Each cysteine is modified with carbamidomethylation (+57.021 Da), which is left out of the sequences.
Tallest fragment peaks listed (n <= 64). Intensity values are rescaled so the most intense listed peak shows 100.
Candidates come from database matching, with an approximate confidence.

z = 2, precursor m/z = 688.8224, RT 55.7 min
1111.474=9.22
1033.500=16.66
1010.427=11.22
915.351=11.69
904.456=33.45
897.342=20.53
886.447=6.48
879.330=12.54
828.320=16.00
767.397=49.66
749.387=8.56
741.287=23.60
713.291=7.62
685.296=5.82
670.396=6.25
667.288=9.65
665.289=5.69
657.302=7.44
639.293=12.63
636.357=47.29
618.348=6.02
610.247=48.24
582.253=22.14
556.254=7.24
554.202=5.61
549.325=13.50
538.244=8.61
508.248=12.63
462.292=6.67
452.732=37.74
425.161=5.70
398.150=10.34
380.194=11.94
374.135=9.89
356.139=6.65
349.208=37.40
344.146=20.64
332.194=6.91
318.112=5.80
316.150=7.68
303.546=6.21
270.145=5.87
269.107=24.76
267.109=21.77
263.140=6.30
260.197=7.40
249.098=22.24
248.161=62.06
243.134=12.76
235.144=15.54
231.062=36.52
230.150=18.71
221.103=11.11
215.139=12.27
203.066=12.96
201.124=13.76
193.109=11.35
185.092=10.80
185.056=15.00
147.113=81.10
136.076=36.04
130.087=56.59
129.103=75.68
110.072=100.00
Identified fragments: 110.072 Imm-H, 129.103 y1-H2O, 130.087 y1-NH3, 147.113 y1, 201.124 SL internal, 203.066 a2, 215.139 LT internal, 230.150 y2-H2O, 231.062 b2, 243.134 IE internal, 248.161 y2, 249.098 EH-H2O internal, 267.109 EH internal, 269.107 HM internal, 316.150 a3, 344.146 b3, 349.208 y3, 356.139 HMS internal, 380.194 IEH internal, 398.150 EHM internal, 452.732 y8²⁺, 462.292 y4, 508.248 y9-H2O²⁺, 549.325 y5, 582.253 a5, 610.247 b5, 618.348 y6-H2O, 636.357 y6, 713.291 a6, 741.287 b6, 749.387 y7-H2O, 767.397 y7, 828.320 b7, 886.447 y8-H2O, 897.342 b8-H2O, 904.456 y8, 915.351 b8, 1010.427 b9-H2O, 1033.500 y9, 1111.474 b10-H2O
Top hit: DDIEHMSSLTTK, probability 99%
Precursor error: +0.9 ppm; Matched intensity: 82%; Bonds covered: 10 of 11; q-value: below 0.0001; Taxon: Staphylococcus aureus; Precursor neutral mass: 1375.630 Da; Order not fixed by the main ion series: none

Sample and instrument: Derived from Staphylococcus aureus. Sample conditions: strain: SA191REV (sequence type 239); material: cells; medium: LB. Digestion: trypsin. Mass spectrometer: Q Exactive HF.